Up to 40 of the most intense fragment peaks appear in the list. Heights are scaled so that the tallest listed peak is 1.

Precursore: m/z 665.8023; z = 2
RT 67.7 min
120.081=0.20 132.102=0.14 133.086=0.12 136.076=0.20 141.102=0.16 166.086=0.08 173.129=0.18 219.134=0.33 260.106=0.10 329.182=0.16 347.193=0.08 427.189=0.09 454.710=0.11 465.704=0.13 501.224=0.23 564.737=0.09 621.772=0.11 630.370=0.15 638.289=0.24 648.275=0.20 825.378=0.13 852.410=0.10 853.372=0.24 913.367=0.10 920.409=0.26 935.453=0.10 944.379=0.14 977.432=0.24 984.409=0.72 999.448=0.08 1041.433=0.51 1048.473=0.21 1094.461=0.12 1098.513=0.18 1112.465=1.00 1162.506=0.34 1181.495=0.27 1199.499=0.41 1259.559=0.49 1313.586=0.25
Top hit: APYM(+15.99)RSMMQSL
Confidence: 95%
Could also be: APYMRSM(+15.99)MQSL (5%)
The fragments leave the site open.
Modifications: oxidation on M4
Formula: C55H91N15O17S3
Calculated mass: 1329.5879 Da
Precursor mass error: +1.6 ppm
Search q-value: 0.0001
Observed mass: 1329.590 Da
Stretches of unproven order: R5-M7
Peak annotations for the first candidate: 1112.465 = b9 | 984.409 = b8 | 1259.559 = y10 | 1199.499 = b10 | 1162.506 = y9 | 219.134 = y2 | 1181.495 = b10-18 | 920.409 = b8-64 | 853.372 = b7 | 1048.473 = b9-64 | 136.076 = imm(Y) | 1098.513 = y9-64 | 329.182 = y3-18 | 141.102 = a2 | 132.102 = y1 | 825.378 = a7 | 1094.461 = b9-18 | 621.772 = y10-17(2+) | 260.106 = internal-MQ | 852.410 = y7 | 427.189 = b7(2+) | 999.448 = y8 | 347.193 = y3

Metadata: The sample analysed here came from Homo sapiens. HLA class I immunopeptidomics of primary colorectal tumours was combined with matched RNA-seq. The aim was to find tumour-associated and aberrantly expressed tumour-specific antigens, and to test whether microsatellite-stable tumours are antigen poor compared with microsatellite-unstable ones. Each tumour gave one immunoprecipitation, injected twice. Experimental condition: material: primary tumor tissue (colon); clinical group: colorectal adenocarcinoma; extract: HLA class I peptides (W6/32 immunoprecipitation). Keep in mind that nobody digested this sample with a protease before measuring it. Instrument = Orbitrap Ascend.